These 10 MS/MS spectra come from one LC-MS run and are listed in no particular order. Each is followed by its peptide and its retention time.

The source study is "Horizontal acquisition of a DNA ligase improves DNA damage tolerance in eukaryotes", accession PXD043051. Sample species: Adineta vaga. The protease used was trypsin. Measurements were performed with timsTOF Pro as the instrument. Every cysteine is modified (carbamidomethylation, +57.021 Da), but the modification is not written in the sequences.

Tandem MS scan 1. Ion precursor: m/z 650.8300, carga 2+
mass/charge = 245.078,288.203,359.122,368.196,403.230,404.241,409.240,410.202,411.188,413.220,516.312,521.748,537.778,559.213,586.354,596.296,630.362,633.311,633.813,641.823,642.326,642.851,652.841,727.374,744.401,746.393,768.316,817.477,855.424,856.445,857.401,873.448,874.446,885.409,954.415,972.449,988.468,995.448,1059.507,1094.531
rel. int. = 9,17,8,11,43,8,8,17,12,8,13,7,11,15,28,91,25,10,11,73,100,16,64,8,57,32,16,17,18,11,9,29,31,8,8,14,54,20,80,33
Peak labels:
m/z 288.20: y2
m/z 403.23: y3
m/z 516.31: y4
m/z 630.36: y5
m/z 744.40: y6
m/z 873.45: y7
m/z 988.47: y8
m/z 1059.51: y9
m/z 727.37: y6-NH3
m/z 855.42: y7-H2O
m/z 521.75: y9-NH3²⁺
m/z 410.20: b4-H2O
m/z 411.19: b4-NH3
m/z 768.32: b7-NH3
m/z 995.45: b9-H2O
m/z 641.82: prec-H2O²⁺
m/z 245.08: int(DE)
m/z 359.12: int(DEN)
m/z 642.33: prec-H2O²⁺ iso1
m/z 874.45: y7 iso1
Best candidate: QIADENNLDIR
Reliability: 99%
RT (min): 36.2

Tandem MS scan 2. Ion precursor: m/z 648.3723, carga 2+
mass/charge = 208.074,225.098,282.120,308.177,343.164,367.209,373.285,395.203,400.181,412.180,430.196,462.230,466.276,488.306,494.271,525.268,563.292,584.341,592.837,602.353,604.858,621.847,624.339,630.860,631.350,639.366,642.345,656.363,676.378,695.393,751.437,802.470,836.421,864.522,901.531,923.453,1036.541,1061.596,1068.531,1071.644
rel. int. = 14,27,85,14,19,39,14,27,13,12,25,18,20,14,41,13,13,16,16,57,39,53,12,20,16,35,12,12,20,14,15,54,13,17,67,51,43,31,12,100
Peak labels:
m/z 373.29: y3
m/z 488.31: y4
m/z 602.35: y5
m/z 802.47: y7
m/z 901.53: y8
m/z 1071.64: y10
m/z 604.86: y11²⁺
m/z 225.10: b2
m/z 282.12: b3
m/z 395.20: b4
m/z 494.27: b5
m/z 923.45: b9
m/z 462.23: b9²⁺
m/z 1036.54: b10
m/z 584.34: y5-H2O
m/z 563.29: b6-H2O
m/z 676.38: b7-H2O
m/z 367.21: a4
m/z 466.28: a5
m/z 639.37: prec-H2O²⁺
m/z 430.20: int(SIND)
Best candidate: SHGIVSINDLIK
Reliability: 99%
RT (min): 52.8

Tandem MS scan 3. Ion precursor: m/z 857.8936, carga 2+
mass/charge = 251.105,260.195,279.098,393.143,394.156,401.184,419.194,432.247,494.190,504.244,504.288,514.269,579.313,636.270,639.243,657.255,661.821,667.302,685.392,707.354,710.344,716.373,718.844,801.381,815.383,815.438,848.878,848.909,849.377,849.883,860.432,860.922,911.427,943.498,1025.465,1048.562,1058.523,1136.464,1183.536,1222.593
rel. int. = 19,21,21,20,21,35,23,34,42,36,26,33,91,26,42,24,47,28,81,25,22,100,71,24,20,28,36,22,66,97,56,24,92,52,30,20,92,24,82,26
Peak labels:
m/z 260.20: y2
m/z 432.25: y4
m/z 579.31: y5
m/z 716.37: y6
m/z 815.44: y7
m/z 943.50: y8
m/z 1058.52: y9
m/z 661.82: y11²⁺
m/z 718.84: y12²⁺
m/z 279.10: b2
m/z 393.14: b3
m/z 494.19: b4
m/z 657.26: b5
m/z 1136.46: b9
m/z 710.34: y12-NH3²⁺
m/z 639.24: b5-H2O
m/z 251.11: a2
m/z 848.88: prec-H2O²⁺
m/z 849.38: prec-NH3²⁺
m/z 849.88: prec-NH3²⁺ iso1
Best candidate: DYNTYDQVHFGDLK
Reliability: 99%
RT (min): 52.2

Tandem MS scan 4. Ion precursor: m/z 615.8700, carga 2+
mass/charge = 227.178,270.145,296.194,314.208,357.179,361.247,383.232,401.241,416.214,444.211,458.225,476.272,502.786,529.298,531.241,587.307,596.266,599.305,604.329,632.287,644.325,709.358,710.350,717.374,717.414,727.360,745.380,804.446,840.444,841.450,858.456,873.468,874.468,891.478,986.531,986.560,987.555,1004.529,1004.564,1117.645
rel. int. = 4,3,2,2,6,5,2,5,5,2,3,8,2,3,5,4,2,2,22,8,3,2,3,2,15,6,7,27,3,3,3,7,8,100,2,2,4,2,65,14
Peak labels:
m/z 361.25: y3
m/z 476.27: y4
m/z 604.33: y5
m/z 717.41: y6
m/z 804.45: y7
m/z 891.48: y8
m/z 1004.56: y9
m/z 502.79: y9²⁺
m/z 1117.65: y10
m/z 227.18: b2
m/z 587.31: y5-NH3
m/z 873.47: y8-H2O
m/z 986.56: y9-H2O
m/z 314.21: int(LIS)
m/z 357.18: int(LQD)
m/z 401.24: int(LISS)
m/z 416.21: int(SSLQ)
m/z 444.21: int(SLQD)
m/z 458.23: int(LQDT)
Best candidate: ILISSLQDTLK
Reliability: 99%
RT (min): 61.0

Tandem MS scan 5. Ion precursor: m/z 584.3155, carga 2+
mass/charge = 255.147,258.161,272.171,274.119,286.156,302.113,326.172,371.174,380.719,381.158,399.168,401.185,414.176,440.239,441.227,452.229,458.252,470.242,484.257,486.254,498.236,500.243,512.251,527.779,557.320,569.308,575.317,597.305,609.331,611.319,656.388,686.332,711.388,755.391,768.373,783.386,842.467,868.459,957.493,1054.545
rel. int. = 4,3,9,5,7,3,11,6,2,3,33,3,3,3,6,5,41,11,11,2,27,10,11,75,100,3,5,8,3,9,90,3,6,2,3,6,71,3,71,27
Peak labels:
m/z 272.17: y2
m/z 458.25: y3
m/z 557.32: y4
m/z 656.39: y5
m/z 842.47: y6
m/z 957.49: y7
m/z 1054.55: y8
m/z 527.78: y8²⁺
m/z 326.17: b3
m/z 512.25: b4
m/z 611.32: b5
m/z 255.15: y2-NH3
m/z 440.24: y3-H2O
m/z 441.23: y3-NH3
m/z 470.24: y7-H2O²⁺
m/z 484.26: a4
m/z 575.32: prec-H2O²⁺
m/z 258.16: int(WV-CO)
m/z 274.12: int(DW-CO)
m/z 286.16: int(WV)
m/z 302.11: int(DW)
m/z 399.17: int(PDW)
m/z 401.19: int(DWV)
m/z 498.24: int(PDWV)
m/z 597.31: int(PDWVV)
m/z 783.39: int(PDWVVW)
Best candidate: LPDWVVWPR
Reliability: 90%
RT (min): 76.7

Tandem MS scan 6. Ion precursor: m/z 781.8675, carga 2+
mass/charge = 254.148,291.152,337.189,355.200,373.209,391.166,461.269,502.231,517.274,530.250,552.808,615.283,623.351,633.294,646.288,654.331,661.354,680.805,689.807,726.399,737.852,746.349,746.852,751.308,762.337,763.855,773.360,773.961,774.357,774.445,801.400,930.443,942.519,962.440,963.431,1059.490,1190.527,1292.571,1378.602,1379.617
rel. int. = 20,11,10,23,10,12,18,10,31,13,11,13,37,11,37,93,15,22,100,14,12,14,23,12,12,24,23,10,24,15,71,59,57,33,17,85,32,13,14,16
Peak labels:
m/z 517.27: y4
m/z 654.33: y5
m/z 801.40: y6
m/z 930.44: y7
m/z 1059.49: y8
m/z 530.25: y8²⁺
m/z 1190.53: y9
m/z 646.29: y10²⁺
m/z 1378.60: y11
m/z 689.81: y11²⁺
m/z 746.35: y12²⁺
m/z 373.21: b4
m/z 633.29: b6
m/z 762.34: b7
m/z 680.81: y11-H2O²⁺
m/z 254.15: b3-H2O
m/z 355.20: b4-H2O
m/z 615.28: b6-H2O
m/z 773.36: prec-NH3²⁺
m/z 746.85: y12²⁺ iso1
m/z 1379.62: y11 iso1
Best candidate: ALSTMEEFHNLDR
Reliability: 99%
RT (min): 42.7

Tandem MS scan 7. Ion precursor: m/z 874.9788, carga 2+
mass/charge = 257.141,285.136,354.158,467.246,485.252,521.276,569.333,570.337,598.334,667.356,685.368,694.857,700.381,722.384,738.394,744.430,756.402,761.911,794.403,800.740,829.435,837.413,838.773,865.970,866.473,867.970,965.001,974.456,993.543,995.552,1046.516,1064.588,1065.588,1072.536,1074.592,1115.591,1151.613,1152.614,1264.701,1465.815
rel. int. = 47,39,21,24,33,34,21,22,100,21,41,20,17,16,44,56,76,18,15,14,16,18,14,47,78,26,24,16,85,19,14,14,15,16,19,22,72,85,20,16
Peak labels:
m/z 521.28: y4
m/z 993.54: y8
m/z 1064.59: y9
m/z 1151.61: y10
m/z 1264.70: y11
m/z 285.14: b2
m/z 485.25: b4
m/z 598.33: b5
m/z 685.37: b6
m/z 756.40: b7
m/z 1115.59: b10
m/z 694.86: b12²⁺
m/z 354.16: b3-H2O
m/z 467.25: b4-H2O
m/z 667.36: b6-H2O
m/z 738.39: b7-H2O
m/z 257.14: a2
m/z 570.34: a5
m/z 865.97: prec-H2O²⁺
m/z 866.47: prec-H2O²⁺ iso1
m/z 1065.59: y9 iso1
m/z 1152.61: y10 iso1
Best candidate: HFSLISAPVYLCTLK
Reliability: 99%
RT (min): 73.0

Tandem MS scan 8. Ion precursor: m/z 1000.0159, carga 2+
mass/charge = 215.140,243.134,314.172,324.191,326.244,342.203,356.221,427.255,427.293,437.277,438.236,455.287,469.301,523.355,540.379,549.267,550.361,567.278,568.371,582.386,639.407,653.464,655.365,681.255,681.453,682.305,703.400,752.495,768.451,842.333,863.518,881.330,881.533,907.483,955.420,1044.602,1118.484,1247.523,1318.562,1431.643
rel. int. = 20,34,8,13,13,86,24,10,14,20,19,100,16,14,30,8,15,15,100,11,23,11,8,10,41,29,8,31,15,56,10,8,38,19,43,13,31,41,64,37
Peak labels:
m/z 438.24: y3
m/z 567.28: y4
m/z 682.31: y5
m/z 842.33: y6
m/z 955.42: y7
m/z 1118.48: y8
m/z 1247.52: y9
m/z 1318.56: y10
m/z 1431.64: y11
m/z 243.13: b2
m/z 356.22: b3
m/z 469.30: b4
m/z 568.37: b5
m/z 681.45: b6
m/z 752.50: b7
m/z 881.53: b8
m/z 1044.60: b9
m/z 549.27: y4-H2O
m/z 550.36: b5-H2O
m/z 863.52: b8-H2O
m/z 215.14: a2
m/z 540.38: a5
m/z 653.46: a6
m/z 314.17: int(LAE)
m/z 326.24: int(LLV)
Best candidate: ELLLVLAEYLCDEYQK
Reliability: 99%
RT (min): 96.3

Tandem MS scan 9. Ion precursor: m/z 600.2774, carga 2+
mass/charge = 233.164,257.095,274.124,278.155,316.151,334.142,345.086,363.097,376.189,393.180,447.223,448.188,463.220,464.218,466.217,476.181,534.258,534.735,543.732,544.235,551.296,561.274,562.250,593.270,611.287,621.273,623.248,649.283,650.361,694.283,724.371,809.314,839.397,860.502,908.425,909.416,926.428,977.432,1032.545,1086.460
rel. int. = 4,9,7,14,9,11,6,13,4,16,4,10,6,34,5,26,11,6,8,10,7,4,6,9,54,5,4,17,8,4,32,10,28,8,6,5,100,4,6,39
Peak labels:
m/z 278.16: y2
m/z 393.18: y3
m/z 464.22: y4
m/z 611.29: y5
m/z 724.37: y6
m/z 839.40: y7
m/z 926.43: y8
m/z 1086.46: y9
m/z 543.73: y9²⁺
m/z 274.12: b2
m/z 476.18: b4
m/z 593.27: y5-H2O
m/z 908.43: y8-H2O
m/z 448.19: a4
m/z 316.15: int(SDI)
m/z 334.14: int(FAD)
m/z 345.09: int(CSD-H2O)
m/z 363.10: int(CSD)
m/z 376.19: int(DIF)
m/z 447.22: int(DIFA)
m/z 463.22: int(SDIF)
m/z 544.24: y9²⁺ iso1
Best candidate: LCSDIFADMK
Reliability: 99%
RT (min): 56.0

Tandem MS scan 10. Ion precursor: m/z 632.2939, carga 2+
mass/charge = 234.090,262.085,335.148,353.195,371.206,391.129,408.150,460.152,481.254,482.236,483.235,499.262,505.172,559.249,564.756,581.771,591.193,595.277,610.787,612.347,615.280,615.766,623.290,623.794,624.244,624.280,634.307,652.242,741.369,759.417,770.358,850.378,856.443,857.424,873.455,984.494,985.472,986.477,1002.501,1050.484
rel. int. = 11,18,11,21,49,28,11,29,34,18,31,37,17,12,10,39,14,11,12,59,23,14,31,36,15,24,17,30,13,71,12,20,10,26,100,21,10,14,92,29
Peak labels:
m/z 371.21: y3
m/z 499.26: y4
m/z 612.35: y5
m/z 759.42: y6
m/z 873.46: y7
m/z 1002.50: y8
m/z 581.77: y9²⁺
m/z 262.09: b2
m/z 391.13: b3
m/z 505.17: b4
m/z 652.24: b5
m/z 353.20: y3-H2O
m/z 481.25: y4-H2O
m/z 482.24: y4-NH3
m/z 984.49: y8-H2O
m/z 985.47: y8-NH3
m/z 234.09: a2
m/z 624.24: a5
m/z 623.29: prec-H2O²⁺
m/z 623.79: prec-H2O²⁺ iso1
Best candidate: TCENFIQHSK
Reliability: 99%
RT (min): 10.6